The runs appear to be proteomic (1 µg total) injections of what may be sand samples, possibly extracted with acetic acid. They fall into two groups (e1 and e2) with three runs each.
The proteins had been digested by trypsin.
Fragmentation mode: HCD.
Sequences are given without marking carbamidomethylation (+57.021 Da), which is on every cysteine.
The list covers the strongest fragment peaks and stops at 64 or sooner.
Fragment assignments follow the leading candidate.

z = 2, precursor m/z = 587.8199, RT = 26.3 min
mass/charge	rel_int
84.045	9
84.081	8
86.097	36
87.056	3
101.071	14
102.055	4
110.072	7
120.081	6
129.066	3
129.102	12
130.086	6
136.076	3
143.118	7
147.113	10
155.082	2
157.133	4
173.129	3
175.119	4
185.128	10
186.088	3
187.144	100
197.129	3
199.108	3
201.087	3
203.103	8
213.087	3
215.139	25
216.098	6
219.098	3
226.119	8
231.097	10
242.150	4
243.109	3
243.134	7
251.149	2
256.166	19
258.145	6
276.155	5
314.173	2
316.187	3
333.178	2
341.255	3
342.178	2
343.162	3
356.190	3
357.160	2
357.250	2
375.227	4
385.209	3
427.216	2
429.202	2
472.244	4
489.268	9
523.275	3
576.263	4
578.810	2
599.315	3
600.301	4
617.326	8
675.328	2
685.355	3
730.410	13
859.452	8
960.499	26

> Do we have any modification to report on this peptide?
No reportable modification.

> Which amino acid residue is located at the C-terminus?
It is lysine (K).

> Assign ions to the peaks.
y1: 147.11
y2: 276.16
y3: 375.23
y4: 489.27
y5: 617.33
y6: 730.41
y7: 859.45
y8: 960.50
b2: 215.14
b3: 316.19
y1-H2O: 129.10
y1-NH3: 130.09
y2-H2O: 258.15
y4-NH3: 472.24
y5-H2O: 599.32
y5-NH3: 600.30
b2-H2O: 197.13
b4-H2O: 427.22
a2: 187.14
parent-H2O++: 578.81
int(TE-CO): 203.10
int(TE-H2O): 213.09
int(TE): 231.10
int(IQ): 242.15
int(QN): 243.11
int(EI): 243.13
int(QNV): 342.18
int(NVE): 343.16
int(IQN): 356.19
E-H2O immonium: 84.05
K-NH3 immonium: 84.08
L/I immonium: 86.10
N immonium: 87.06
Q immonium: 101.07
E immonium: 102.06

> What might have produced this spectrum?
1. TLTEIQNVEK | 99%